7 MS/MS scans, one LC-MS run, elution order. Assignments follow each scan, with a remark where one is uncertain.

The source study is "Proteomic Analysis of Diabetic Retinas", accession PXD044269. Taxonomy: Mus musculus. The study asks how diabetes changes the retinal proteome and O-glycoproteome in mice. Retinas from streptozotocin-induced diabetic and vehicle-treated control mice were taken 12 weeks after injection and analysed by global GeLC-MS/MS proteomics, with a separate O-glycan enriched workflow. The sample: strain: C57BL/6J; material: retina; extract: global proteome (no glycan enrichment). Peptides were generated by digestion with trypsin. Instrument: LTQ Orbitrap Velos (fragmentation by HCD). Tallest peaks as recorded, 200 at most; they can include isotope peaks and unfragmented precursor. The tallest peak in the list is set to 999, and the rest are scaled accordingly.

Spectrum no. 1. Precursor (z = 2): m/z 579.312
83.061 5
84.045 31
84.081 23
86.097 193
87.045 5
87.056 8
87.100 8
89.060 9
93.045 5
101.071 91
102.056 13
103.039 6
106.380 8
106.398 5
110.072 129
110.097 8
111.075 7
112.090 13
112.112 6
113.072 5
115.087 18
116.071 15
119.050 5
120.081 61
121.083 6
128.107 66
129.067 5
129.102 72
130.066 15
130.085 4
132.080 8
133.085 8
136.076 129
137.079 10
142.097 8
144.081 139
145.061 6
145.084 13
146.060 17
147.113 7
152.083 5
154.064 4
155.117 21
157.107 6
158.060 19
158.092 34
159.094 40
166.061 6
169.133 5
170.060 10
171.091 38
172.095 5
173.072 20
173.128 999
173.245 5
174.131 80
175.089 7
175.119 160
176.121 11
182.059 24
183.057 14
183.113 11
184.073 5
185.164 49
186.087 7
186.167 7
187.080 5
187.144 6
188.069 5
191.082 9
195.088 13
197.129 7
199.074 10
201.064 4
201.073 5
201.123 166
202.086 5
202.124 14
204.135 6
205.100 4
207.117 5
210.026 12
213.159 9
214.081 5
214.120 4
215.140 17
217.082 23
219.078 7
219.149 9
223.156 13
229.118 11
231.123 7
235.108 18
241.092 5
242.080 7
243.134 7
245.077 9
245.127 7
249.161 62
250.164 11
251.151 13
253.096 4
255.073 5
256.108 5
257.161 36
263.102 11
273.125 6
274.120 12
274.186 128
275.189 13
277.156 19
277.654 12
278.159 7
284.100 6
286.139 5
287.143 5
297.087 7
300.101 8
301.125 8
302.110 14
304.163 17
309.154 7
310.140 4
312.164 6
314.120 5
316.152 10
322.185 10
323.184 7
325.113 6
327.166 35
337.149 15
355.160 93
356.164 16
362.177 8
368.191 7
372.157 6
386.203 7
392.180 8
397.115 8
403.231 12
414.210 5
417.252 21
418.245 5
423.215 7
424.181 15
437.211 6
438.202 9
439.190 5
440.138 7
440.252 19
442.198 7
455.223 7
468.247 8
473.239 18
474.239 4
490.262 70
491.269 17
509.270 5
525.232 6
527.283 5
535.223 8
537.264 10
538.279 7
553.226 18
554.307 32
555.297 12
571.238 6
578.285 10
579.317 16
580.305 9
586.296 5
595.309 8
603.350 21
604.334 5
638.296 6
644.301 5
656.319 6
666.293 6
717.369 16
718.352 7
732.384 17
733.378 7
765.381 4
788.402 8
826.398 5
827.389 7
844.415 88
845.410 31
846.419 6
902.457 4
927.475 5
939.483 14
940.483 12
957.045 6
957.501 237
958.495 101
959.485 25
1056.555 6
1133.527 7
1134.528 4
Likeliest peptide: TVLD[Dehydrated]SGISEVR - favoured, 65%; alternatively TVLDS[Dehydrated]GISEVR - outside chance, 25%
The site of the modification is ambiguous.
Precursor neutral mass: 1156.609 Da
Identified fragments (top candidate): 173.128 -> a2+, 957.501 -> y9+, 86.097 -> Imm-L/I, 201.123 -> b2+, 175.119 -> y1+, 274.186 -> y2+, 355.160 -> int. LD[Dehydrated]SG, 844.415 -> y8+, 174.131 -> a2+ isotope, 490.262 -> y4+, 185.164 -> int. VL-CO, 257.161 -> y2-NH3+, 158.092 -> y1-NH3+, 84.045 -> Imm-E-H2O, 217.082 -> int. SE, 603.350 -> y5+, 473.239 -> y4-NH3+, 491.269 -> y4+ isotope, 356.164 -> int. LD[Dehydrated]SG isotope, 939.483 -> y9-H2O+, 102.056 -> Imm-E, 275.189 -> y2+ isotope, 940.483 -> y9-H2O+ isotope, 403.231 -> y3+, 176.121 -> y1+ isotope, 229.118 -> int. EV, 183.113 -> b2-H2O+, 537.264 -> b6-H2O+, 316.152 -> int. SEV, 213.159 -> int. VL, 87.100 -> Imm-L/I isotope, 186.167 -> int. VL-CO isotope, 827.389 -> y8-NH3+, 386.203 -> y3-NH3+, 145.061 -> int. SG, 157.107 -> y1-H2O+, 1056.555 -> y10+, 826.398 -> y8-H2O+, 474.239 -> y4-NH3+ isotope

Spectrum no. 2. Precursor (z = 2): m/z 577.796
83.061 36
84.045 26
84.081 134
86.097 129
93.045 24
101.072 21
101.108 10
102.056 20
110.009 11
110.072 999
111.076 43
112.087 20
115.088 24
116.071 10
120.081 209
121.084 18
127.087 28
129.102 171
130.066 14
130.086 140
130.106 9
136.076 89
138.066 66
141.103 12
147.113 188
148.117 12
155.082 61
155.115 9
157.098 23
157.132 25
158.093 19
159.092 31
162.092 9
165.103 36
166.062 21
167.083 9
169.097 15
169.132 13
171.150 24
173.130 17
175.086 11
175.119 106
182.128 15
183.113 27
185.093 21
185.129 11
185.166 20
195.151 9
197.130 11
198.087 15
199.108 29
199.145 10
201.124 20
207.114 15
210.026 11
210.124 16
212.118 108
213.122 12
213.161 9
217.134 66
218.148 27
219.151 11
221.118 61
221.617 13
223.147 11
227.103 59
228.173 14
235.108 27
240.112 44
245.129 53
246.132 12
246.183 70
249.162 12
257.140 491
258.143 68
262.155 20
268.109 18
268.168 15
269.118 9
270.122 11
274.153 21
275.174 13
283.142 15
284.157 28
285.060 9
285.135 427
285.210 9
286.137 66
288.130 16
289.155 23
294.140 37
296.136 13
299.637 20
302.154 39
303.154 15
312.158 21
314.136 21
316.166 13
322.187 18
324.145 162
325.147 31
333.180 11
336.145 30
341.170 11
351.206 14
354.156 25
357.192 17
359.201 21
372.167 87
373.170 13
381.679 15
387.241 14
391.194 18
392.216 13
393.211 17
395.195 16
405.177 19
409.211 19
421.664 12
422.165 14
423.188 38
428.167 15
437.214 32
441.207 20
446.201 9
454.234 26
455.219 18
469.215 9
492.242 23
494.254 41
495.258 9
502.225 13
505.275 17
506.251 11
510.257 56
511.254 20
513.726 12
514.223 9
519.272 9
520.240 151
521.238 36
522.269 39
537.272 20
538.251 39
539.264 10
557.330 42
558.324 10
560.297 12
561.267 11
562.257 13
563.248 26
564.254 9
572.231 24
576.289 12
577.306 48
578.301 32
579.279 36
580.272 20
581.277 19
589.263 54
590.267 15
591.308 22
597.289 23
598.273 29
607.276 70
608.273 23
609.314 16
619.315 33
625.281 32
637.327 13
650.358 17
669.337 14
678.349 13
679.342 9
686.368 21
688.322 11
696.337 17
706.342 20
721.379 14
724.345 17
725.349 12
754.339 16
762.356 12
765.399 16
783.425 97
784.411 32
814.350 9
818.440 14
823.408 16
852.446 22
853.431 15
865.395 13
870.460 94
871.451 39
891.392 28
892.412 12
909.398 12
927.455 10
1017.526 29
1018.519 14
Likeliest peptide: HFSPED[Dehydrated]LTVK - favoured, 70%; alternatively HFSPEDLT[Dehydrated]VK - outside chance, 15%; alternatively anything else - outside chance, 15%
The site of the modification is ambiguous.
Precursor neutral mass: 1153.577 Da
Identified fragments (top candidate): 110.072 -> Imm-H, 257.140 -> a2+, 285.135 -> b2+, 120.081 -> Imm-F, 147.113 -> y1+, 129.102 -> y1-H2O+, 130.086 -> y1-NH3+, 84.081 -> Imm-K-NH3, 86.097 -> Imm-L/I, 783.425 -> y7+, 870.460 -> y8+, 372.167 -> b3+, 246.183 -> y2+, 258.143 -> a2+ isotope, 286.137 -> b2+ isotope, 227.103 -> int. PE, 111.076 -> Imm-H isotope, 557.330 -> y5+, 538.251 -> int. PED[Dehydrated]LT, 1017.526 -> y9+, 199.108 -> int. PE-CO, 891.392 -> b8-H2O+, 183.113 -> int. TV-H2O, 235.108 -> int. FS, 84.045 -> Imm-E-H2O, 354.156 -> b3-H2O+, 157.098 -> int. SP-CO, 852.446 -> y8-H2O+, 686.368 -> y6+, 314.136 -> int. SPE, 185.093 -> int. SP, 312.158 -> int. D[Dehydrated]LT, 299.637 -> b5++, 201.124 -> int. TV, 102.056 -> Imm-E, 121.084 -> Imm-F isotope, 173.130 -> int. TV-CO, 853.431 -> y8-NH3+, 207.114 -> int. FS-CO, 228.173 -> y2-H2O+, 392.216 -> y7++, 373.170 -> b3+ isotope, 148.117 -> y1+ isotope, 101.108 -> Imm-K, 130.106 -> y1-H2O+ isotope, 167.083 -> int. SP-H2O, 469.215 -> b4+, 446.201 -> b8-H2O++

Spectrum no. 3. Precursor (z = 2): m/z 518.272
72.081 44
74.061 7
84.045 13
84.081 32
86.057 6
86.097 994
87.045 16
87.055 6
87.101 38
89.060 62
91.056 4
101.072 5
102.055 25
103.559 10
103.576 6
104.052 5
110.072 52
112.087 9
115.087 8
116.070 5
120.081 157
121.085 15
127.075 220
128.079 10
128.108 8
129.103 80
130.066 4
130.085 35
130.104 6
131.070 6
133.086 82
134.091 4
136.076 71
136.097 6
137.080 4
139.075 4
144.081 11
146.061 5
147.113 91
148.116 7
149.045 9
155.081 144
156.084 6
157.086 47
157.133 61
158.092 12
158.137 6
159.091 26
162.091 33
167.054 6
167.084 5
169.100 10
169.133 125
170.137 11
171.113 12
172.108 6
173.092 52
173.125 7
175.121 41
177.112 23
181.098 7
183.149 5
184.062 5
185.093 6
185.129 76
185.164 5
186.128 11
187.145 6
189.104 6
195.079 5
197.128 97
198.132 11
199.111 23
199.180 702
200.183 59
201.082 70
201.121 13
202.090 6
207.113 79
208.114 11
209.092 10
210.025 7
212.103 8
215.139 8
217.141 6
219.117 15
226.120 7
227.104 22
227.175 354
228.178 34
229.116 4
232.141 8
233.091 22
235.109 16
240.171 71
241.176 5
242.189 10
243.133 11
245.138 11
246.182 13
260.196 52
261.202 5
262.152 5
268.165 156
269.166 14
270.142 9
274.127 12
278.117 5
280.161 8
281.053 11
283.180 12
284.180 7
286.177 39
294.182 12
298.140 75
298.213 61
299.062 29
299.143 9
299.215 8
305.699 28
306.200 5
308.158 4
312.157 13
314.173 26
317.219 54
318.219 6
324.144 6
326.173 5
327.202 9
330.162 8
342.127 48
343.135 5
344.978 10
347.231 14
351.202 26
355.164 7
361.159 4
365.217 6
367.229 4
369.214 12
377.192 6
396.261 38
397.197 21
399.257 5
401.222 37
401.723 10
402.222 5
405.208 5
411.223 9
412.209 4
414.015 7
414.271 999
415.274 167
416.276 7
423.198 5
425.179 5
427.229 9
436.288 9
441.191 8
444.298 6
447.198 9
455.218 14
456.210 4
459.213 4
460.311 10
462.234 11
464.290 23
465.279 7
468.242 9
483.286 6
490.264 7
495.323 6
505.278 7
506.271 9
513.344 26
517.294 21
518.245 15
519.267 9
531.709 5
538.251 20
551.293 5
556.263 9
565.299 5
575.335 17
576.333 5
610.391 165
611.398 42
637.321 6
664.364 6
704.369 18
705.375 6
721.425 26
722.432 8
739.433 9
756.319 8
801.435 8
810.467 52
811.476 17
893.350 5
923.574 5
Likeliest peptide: FSPEDLTVK - probable, 90%
Precursor neutral mass: 1034.529 Da
Identified fragments: 86.097 -> Imm-L/I, 120.081 -> Imm-F, 147.113 -> y1+, 129.103 -> y1-H2O+, 207.113 -> a2+, 342.127 -> int. PED, 72.081 -> Imm-V, 87.101 -> Imm-L/I isotope, 401.222 -> y7++, 130.085 -> y1-NH3+, 84.081 -> Imm-K-NH3, 102.055 -> Imm-E, 704.369 -> y6+, 575.335 -> y5+, 235.109 -> b2+, 121.085 -> Imm-F isotope, 347.231 -> y3+, 84.045 -> Imm-E-H2O, 246.182 -> y2+, 208.114 -> a2+ isotope, 460.311 -> y4+, 401.723 -> y7++ isotope, 556.263 -> int. PEDLT, 801.435 -> y7+, 74.061 -> Imm-T, 148.116 -> y1+ isotope, 130.104 -> y1-H2O+ isotope, 705.375 -> y6+ isotope, 576.333 -> y5+ isotope, 402.222 -> y7++ 2nd isotope

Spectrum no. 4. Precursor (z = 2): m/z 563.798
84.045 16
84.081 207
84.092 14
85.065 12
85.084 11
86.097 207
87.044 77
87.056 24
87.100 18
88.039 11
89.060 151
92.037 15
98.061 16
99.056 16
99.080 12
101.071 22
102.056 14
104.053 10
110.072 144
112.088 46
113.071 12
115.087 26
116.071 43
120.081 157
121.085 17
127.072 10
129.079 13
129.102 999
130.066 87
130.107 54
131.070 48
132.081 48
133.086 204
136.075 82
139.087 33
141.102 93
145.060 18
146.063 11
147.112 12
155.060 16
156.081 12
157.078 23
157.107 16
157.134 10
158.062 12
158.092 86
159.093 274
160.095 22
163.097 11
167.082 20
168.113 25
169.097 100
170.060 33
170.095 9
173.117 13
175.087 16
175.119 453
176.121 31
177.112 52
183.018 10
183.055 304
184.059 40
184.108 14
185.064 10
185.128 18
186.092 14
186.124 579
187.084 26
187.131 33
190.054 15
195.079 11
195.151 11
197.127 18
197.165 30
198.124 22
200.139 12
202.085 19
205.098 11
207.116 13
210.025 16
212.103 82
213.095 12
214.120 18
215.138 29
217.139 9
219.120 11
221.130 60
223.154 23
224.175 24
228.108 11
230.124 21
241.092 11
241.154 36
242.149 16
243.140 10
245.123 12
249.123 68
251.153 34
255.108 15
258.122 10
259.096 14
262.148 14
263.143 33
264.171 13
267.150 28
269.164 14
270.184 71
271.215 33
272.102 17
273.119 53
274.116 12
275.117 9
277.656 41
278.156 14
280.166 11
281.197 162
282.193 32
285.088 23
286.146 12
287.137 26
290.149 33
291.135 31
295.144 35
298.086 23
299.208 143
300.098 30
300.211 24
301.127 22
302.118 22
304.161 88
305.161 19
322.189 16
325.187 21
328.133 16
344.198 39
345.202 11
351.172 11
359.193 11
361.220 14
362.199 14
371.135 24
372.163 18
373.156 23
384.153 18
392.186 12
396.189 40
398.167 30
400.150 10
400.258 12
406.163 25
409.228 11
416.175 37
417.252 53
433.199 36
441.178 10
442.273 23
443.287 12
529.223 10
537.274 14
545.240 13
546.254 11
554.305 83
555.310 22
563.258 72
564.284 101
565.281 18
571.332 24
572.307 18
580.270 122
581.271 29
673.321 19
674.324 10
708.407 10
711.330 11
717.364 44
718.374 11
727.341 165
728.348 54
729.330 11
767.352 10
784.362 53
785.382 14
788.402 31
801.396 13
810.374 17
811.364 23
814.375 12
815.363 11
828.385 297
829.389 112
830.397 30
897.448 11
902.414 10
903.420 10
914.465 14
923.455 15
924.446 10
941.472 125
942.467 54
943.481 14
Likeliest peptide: unknown
Precursor neutral mass: 1125.581 Da

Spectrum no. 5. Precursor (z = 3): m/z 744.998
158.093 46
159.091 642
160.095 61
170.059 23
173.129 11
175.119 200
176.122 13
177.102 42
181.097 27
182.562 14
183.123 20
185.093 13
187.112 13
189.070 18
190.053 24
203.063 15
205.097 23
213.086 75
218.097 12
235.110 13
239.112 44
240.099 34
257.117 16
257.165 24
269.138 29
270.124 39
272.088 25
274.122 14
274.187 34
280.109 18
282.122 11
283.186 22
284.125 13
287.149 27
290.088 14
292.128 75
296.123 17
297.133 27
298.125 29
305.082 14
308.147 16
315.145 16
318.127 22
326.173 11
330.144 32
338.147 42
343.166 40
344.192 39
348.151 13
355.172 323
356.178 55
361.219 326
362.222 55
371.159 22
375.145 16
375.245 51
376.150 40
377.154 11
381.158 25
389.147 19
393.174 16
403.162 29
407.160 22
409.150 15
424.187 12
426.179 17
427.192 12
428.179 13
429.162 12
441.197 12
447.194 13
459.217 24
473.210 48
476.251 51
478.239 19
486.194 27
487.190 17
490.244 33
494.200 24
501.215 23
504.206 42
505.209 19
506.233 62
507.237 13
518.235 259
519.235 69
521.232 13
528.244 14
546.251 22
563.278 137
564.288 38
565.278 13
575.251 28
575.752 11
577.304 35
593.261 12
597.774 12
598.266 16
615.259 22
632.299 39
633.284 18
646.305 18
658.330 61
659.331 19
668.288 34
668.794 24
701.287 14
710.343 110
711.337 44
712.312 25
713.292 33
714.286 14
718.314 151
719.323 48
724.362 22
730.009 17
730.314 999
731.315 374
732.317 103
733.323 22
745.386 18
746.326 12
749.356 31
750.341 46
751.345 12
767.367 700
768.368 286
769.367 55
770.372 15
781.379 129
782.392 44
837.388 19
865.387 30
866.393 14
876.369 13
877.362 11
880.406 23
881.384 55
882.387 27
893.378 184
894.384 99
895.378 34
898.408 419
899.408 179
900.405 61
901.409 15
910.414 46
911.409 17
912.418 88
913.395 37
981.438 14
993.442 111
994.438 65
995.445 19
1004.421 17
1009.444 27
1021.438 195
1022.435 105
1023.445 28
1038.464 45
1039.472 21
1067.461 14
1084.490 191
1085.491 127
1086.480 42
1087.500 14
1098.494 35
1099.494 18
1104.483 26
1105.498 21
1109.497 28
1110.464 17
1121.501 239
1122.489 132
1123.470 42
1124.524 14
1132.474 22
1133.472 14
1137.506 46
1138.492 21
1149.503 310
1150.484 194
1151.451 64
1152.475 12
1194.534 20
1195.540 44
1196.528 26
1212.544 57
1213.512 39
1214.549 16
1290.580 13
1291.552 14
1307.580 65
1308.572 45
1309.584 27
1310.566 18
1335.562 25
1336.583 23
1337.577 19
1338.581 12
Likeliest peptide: [Delta:H(2)C(2)]-RGDYPDYQQWMGFSDSVR - probable, 90%
Precursor neutral mass: 2231.972 Da
Identified fragments: 730.314 -> b6+, 767.367 -> y7+, 159.091 -> Imm-W, 898.408 -> y8+, 731.315 -> b6+ isotope, 361.219 -> y3+, 355.172 -> b3+, 1149.503 -> b9+, 768.368 -> y7+ isotope, 518.235 -> b4+, 1121.501 -> a9+, 175.119 -> y1+, 1021.438 -> b8+, 1084.490 -> y9+, 893.378 -> b7+, 899.408 -> y8+ isotope, 563.278 -> y5+, 1085.491 -> y9+ isotope, 993.442 -> a8+, 710.343 -> y6+, 1022.435 -> b8+ isotope, 732.317 -> b6+ 2nd isotope, 894.384 -> b7+ isotope, 292.128 -> int. YQ, 213.086 -> int. PD, 519.235 -> b4+ isotope, 994.438 -> a8+ isotope, 1307.580 -> a10+, 160.095 -> Imm-W isotope, 900.405 -> y8+ 2nd isotope, 1212.544 -> y10+, 881.384 -> y8-NH3+, 769.367 -> y7+ 2nd isotope, 362.222 -> y3+ isotope, 356.178 -> b3+ isotope, 750.341 -> y7-NH3+, 158.093 -> y1-NH3+, 177.102 -> int. GF-CO, 338.147 -> b3-NH3+, 504.206 -> int. PDYQ, 376.150 -> int. DYP, 344.192 -> y3-NH3+, 274.187 -> y2+, 668.288 -> b10++, 713.292 -> b6-NH3+, 749.356 -> y7-H2O+, 865.387 -> a7+, 575.251 -> b9++, 1023.445 -> b8+ 2nd isotope, 882.387 -> y8-NH3+ isotope, 287.149 -> int. QW-CO, 1335.562 -> b10+, 459.217 -> y4-NH3+, 668.794 -> b10++ isotope, 205.097 -> int. GF, 1132.474 -> b9-NH3+, 733.323 -> b6+ 3rd isotope, 546.251 -> y5-NH3+, 318.127 -> int. WM, 183.123 -> b1+, 1194.534 -> y10-H2O+, 995.445 -> a8+ 2nd isotope, 505.209 -> int. PDYQ isotope, 189.070 -> int. MG, 598.266 -> b5-NH3+, 315.145 -> int. QW, 308.147 -> b5++, 770.372 -> y7+ 3rd isotope, 901.409 -> y8+ 3rd isotope, 1133.472 -> b9-NH3+ isotope, 1067.461 -> y9-NH3+, 866.393 -> a7+ isotope, 447.194 -> b7++, 176.122 -> y1+ isotope, 185.093 -> int. PD-CO, 751.345 -> y7-NH3+ isotope, 597.774 -> y10-H2O++, 441.197 -> y8-NH3++, 575.752 -> b9++ isotope, 377.154 -> int. DYP isotope

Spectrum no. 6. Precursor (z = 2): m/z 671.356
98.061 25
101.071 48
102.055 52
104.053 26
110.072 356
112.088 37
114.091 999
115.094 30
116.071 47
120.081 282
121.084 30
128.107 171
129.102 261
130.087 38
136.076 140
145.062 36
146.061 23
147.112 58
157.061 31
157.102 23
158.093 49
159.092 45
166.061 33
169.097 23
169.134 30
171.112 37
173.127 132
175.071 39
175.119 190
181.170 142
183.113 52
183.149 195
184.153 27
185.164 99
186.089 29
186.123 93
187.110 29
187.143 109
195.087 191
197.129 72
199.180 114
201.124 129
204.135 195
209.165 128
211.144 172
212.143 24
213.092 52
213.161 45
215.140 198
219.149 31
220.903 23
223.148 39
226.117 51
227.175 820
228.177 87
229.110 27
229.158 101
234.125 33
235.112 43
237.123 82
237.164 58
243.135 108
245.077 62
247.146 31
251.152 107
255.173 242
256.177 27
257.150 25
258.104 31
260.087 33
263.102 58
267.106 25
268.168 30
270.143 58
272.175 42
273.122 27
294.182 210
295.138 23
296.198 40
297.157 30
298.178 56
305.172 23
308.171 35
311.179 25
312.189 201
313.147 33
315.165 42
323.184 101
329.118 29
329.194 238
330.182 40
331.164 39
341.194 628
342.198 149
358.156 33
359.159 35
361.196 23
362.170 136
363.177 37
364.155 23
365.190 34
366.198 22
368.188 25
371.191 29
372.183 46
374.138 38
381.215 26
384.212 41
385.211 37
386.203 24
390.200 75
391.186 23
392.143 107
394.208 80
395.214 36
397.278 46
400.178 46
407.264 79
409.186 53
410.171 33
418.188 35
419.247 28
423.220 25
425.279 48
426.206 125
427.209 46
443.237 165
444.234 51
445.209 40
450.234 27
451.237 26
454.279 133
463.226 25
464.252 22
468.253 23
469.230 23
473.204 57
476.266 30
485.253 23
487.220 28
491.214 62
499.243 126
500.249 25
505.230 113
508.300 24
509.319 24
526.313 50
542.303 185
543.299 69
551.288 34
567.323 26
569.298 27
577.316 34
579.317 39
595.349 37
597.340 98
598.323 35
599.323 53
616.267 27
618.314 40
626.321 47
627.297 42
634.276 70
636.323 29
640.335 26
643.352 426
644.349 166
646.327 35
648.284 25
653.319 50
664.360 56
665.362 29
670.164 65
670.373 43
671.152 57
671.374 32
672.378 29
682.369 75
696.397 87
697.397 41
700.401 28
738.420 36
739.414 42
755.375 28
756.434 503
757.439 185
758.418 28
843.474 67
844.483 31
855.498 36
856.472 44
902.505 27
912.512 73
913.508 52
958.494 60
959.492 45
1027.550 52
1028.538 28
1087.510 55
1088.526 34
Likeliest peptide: [Acetyl]-VLEDSVLGPWGK - probable, 90%
Precursor neutral mass: 1340.697 Da
Identified fragments: 114.091 -> a1+, 227.175 -> a2+, 756.434 -> y7+, 129.102 -> y1-H2O+, 255.173 -> b2+, 329.194 -> y6++, 204.135 -> y2+, 757.439 -> y7+ isotope, 499.243 -> b4+, 186.123 -> y2-H2O+, 228.177 -> a2+ isotope, 843.474 -> y8+, 958.494 -> y9+, 237.164 -> b2-H2O+, 147.112 -> y1+, 102.055 -> Imm-E, 159.092 -> Imm-W, 959.492 -> y9+ isotope, 739.414 -> y7-NH3+, 384.212 -> b3+, 130.087 -> y1-NH3+, 844.483 -> y8+ isotope, 115.094 -> a1+ isotope, 268.168 -> int. LGP, 187.110 -> y2-NH3+, 256.177 -> b2+ isotope, 640.335 -> y6-NH3+, 500.249 -> b4+ isotope, 366.198 -> b3-H2O+

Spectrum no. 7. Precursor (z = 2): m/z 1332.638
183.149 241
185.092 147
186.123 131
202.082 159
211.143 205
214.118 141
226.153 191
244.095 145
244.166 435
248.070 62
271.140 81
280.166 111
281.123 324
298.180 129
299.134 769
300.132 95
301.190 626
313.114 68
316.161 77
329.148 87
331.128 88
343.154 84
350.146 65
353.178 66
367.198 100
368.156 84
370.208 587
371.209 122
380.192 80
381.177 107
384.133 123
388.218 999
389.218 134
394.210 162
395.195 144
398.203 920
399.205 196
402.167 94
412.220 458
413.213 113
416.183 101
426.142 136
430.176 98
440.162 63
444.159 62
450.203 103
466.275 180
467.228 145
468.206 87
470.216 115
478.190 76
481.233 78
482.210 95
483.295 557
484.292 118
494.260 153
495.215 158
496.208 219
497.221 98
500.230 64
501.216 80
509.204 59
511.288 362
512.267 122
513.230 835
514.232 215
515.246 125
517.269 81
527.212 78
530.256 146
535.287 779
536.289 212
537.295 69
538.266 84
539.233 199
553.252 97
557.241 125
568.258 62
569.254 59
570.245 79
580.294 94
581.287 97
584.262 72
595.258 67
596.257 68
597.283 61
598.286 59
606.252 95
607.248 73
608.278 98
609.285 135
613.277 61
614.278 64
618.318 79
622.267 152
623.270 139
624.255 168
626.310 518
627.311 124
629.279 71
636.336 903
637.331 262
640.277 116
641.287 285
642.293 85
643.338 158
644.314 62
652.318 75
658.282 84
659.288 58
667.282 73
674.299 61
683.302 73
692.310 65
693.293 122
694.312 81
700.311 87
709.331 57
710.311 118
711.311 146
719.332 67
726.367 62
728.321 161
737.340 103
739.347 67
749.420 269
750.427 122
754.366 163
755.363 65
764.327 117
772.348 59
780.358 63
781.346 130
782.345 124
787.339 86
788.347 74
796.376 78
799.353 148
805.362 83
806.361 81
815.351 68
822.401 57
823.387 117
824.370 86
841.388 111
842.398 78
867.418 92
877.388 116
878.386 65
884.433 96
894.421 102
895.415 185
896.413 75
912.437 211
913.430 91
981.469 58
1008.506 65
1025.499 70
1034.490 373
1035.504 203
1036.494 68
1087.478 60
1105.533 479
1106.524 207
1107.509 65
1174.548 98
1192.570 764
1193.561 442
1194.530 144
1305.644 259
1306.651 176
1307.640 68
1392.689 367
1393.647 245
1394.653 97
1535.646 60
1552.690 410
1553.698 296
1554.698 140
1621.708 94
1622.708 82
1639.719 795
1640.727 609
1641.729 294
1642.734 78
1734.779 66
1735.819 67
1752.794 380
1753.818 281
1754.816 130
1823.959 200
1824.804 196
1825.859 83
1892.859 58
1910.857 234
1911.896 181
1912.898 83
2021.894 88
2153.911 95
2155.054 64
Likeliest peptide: LPSNVDQSALSC[Carbamidomethyl]SLSAD[Dehydrated]GMLTFSGPK - probable, 85%; alternatively anything else - outside chance, 15%
Precursor neutral mass: 2663.261 Da
Identified fragments: 388.218 -> y4+, 398.203 -> int. PSNV, 636.336 -> y6+, 513.230 -> int. PSNVD, 1639.719 -> y16+, 535.287 -> y5+, 299.134 -> int. PSN, 1192.570 -> y12+, 301.190 -> y3+, 1640.727 -> y16+ isotope, 370.208 -> y4-H2O+, 483.295 -> a5+, 626.310 -> b6+, 1105.533 -> y11+, 412.220 -> b4+, 244.166 -> y2+, 1552.690 -> y15+, 1752.794 -> y17+, 1034.490 -> y10+, 1392.689 -> y14+, 511.288 -> b5+, 281.123 -> int. PSN-H2O, 1553.698 -> y15+ isotope, 1641.729 -> y16+ 2nd isotope, 641.287 -> int. PSNVDQ, 749.420 -> y7+, 1305.644 -> y13+, 183.149 -> a2+, 514.232 -> int. PSNVD isotope, 536.289 -> y5+ isotope, 912.437 -> b9+, 211.143 -> b2+, 399.205 -> int. PSNV isotope, 226.153 -> y2-H2O+, 895.415 -> b9-NH3+, 1306.651 -> y13+ isotope, 754.366 -> b7+, 394.210 -> b4-H2O+, 202.082 -> int. SN, 494.260 -> b5-NH3+, 185.092 -> int. PS, 244.095 -> int. DQ, 395.195 -> b4-NH3+, 214.118 -> int. NV, 1554.698 -> y15+ 2nd isotope, 609.285 -> b6-NH3+, 389.218 -> y4+ isotope, 186.123 -> int. NV-CO, 298.180 -> b3+, 627.311 -> b6+ isotope, 371.209 -> y4-H2O+ isotope, 750.427 -> y7+ isotope, 823.387 -> b8-H2O+, 280.166 -> b3-H2O+, 841.388 -> b8+, 737.340 -> b7-NH3+, 894.421 -> b9-H2O+, 1174.548 -> y12-H2O+, 1621.708 -> y16-H2O+, 2021.894 -> y20-NH3+, 824.370 -> b8-NH3+, 642.293 -> int. PSNVDQ isotope, 1622.708 -> y16-H2O+ isotope, 517.269 -> y5-H2O+, 618.318 -> y6-H2O+, 1642.734 -> y16+ 3rd isotope, 842.398 -> b8+ isotope, 896.413 -> b9-NH3+ isotope, 537.295 -> y5+ 2nd isotope, 313.114 -> int. SAD[Dehydrated]G, 1735.819 -> y17-NH3+, 1008.506 -> b10-NH3+, 248.070 -> int. SC[Carbamidomethyl], 644.314 -> y13-H2O++, 1892.859 -> y19-H2O+